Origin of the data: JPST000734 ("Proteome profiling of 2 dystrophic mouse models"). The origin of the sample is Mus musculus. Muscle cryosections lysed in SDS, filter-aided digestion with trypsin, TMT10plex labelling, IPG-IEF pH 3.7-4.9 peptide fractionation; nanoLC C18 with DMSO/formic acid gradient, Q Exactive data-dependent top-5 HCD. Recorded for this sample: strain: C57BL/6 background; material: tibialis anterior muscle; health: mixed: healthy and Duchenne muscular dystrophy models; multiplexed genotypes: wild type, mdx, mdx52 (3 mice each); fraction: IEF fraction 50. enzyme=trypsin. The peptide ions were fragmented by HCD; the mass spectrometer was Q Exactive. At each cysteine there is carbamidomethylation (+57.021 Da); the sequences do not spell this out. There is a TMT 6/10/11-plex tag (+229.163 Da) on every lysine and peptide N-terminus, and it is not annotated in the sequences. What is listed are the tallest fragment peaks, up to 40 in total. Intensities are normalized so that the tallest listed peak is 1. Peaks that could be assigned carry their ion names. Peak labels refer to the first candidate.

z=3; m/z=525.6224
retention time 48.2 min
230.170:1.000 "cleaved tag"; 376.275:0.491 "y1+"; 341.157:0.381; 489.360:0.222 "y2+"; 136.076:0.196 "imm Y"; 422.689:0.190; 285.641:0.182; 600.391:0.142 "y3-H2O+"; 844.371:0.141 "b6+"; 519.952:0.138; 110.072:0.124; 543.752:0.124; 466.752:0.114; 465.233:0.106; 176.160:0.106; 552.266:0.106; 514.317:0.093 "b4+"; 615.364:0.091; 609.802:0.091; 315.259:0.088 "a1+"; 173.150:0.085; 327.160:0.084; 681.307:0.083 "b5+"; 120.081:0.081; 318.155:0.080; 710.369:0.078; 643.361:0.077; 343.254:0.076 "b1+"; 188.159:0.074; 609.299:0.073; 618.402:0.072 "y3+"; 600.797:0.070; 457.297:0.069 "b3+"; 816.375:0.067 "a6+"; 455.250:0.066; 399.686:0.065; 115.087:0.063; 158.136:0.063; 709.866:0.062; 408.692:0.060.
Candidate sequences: {"IGGGEYIELK + a calcium ion in place of two protons (+37.947 Da) (site open)": "90%"}
Protein: Titin (Ttn, A2ASS6) | Residues: 16348-16357 | Observed mass: 1573.845 Da